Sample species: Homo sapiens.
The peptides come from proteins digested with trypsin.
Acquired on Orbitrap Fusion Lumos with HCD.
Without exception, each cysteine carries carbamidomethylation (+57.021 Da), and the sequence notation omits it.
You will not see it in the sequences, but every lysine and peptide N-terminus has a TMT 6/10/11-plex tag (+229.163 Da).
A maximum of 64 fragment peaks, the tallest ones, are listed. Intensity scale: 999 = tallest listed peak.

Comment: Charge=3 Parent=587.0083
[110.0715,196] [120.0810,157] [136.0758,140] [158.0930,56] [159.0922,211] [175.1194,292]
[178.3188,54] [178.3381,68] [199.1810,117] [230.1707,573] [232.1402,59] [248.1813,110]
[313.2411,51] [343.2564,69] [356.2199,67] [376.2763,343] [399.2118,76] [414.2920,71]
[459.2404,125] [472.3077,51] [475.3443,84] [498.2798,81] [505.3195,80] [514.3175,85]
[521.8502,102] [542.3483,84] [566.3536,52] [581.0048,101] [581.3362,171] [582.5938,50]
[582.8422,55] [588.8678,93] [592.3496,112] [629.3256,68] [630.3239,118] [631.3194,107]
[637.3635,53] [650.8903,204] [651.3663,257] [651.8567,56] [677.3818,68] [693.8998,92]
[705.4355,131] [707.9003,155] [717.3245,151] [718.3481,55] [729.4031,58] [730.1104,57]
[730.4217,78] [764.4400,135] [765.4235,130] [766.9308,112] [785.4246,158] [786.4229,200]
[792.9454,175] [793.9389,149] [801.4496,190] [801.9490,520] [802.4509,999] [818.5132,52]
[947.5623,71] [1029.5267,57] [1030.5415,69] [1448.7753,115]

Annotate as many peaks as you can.
175.1194 [y_1]; 232.1402 [y_2]; 521.8502 [y_7++]; 650.8903 [y_9++]; 459.2404 [b_2]; 717.3245 [b_4]; 651.3663 [b_7++]; 707.9003 [b_8++]; 764.4400 [b_9++]; 792.9454 [b_10++]; 158.0930 [y_1-NH3]; 581.0048 [precursor-H2O+++]; 581.3362 [precursor-NH3+++]; 230.1707 [intact tag]

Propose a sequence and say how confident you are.
NDEELNKLLGR
Match probability: 99%

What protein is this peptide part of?
Histone H2A type 1-B/E (H2AC4, P04908), residues 90 to 100; it is shared, with other genes numbering 2.

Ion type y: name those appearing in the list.
y1, y2, y7 and y9.

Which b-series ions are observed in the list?
b2, b4, b7, b8, b9 and b10.

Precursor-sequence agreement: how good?
Theory gives m/z 587.0087; the error is then -0.6 ppm.